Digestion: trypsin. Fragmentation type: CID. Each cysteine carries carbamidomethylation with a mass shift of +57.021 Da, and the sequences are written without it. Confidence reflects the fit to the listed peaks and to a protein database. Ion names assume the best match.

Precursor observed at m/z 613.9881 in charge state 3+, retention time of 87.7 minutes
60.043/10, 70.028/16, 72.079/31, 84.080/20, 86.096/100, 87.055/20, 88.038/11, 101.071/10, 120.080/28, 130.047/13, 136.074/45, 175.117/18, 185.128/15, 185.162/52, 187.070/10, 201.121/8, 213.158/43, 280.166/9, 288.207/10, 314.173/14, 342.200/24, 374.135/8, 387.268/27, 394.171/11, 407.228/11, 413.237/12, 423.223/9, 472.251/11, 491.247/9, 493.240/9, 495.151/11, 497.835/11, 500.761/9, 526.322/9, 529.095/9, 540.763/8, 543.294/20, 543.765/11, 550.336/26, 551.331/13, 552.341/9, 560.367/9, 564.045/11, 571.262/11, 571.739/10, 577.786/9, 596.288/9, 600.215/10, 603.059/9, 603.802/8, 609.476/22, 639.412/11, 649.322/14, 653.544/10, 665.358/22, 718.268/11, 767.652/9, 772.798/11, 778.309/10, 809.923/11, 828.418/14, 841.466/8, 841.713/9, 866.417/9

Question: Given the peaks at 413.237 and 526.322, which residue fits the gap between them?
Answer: Spacing 113.085 -> leucine or isoleucine (L/I), residue mass 113.084.

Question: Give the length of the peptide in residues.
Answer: The peptide has 16 residues.

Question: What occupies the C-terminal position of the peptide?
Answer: Arginine, written R.

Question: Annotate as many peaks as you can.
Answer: {"y1+": 175.117, "y2+": 288.207, "y3+": 387.268, "y4+": 550.336, "y5+": 665.358, "y6+": 828.418, "y9++": 543.765, "b2+": 213.158, "b3+": 342.200, "b4+": 413.237, "b5+": 526.322, "b6+": 639.412, "b8+": 841.466, "y8-H2O++": 491.247, "a2+": 185.162, "internal AL": 185.128, "immonium V": 72.079, "immonium L/I": 86.096, "immonium N": 87.055, "immonium D": 88.038, "immonium Y": 136.074}

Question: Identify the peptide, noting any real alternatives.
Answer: LVEALLDSGNYDYVLR
Posterior probability: 99%

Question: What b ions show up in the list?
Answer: b2, b3, b4, b5, b6 and b8.

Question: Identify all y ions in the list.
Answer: y1, y2, y3, y4, y5, y6 and y9.

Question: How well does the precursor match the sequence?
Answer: theoretical_mz=613.9878; error=+0.6 ppm.